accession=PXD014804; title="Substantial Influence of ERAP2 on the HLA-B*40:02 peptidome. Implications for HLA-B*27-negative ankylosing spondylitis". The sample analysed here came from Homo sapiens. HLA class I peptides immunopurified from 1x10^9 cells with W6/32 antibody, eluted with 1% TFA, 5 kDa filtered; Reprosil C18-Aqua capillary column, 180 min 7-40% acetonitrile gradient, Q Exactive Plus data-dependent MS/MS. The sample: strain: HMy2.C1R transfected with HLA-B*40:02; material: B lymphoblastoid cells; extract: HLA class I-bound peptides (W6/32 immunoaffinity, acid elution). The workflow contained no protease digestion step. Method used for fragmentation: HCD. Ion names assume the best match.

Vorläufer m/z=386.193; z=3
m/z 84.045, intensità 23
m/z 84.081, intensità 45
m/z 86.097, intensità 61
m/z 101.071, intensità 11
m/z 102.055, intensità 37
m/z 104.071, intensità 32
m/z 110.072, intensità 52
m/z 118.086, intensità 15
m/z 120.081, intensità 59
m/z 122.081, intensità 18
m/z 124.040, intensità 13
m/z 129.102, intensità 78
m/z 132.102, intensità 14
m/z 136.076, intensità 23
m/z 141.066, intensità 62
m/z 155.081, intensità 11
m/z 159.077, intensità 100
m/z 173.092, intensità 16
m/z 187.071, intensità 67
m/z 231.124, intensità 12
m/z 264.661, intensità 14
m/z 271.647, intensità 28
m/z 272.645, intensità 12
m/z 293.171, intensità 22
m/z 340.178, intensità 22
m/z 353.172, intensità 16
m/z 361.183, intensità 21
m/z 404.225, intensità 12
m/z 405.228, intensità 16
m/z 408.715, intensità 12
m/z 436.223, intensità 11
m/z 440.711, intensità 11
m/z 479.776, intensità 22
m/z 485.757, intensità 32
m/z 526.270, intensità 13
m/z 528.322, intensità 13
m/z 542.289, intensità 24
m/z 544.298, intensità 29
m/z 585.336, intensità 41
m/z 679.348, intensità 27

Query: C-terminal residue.
Valine, symbol V.

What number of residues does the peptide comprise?
9 residues.

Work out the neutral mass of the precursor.
The value is 1155.557 Da, the product of (m/z − 1.00728) and 3.

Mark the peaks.
84.05 (immonium E-H2O) | 84.08 (immonium K-NH3) | 102.06 (immonium E) | 110.07 (immonium H) | 118.09 (y1) | 136.08 (immonium Y) | 159.08 (a2) | 187.07 (b2) | 271.65 (y4^2) | 340.18 (y5^2) | 404.23 (y6^2) | 405.23 (y3) | 485.76 (y7^2) | 542.29 (y4) | 679.35 (y5)

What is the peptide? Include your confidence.
GEYKHHMRV
Estimated confidence: almost certain
Other contenders: none

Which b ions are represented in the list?
b2.

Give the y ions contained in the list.
y1, y3, y4, y5, y6 and y7.

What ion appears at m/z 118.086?
The signal at m/z 118.086 is annotated y1: the last residue (V), charge 1+.

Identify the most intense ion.
The annotation at m/z 159.077 is a2, which stands for the first 2 residues (GE), charge 1+, minus CO.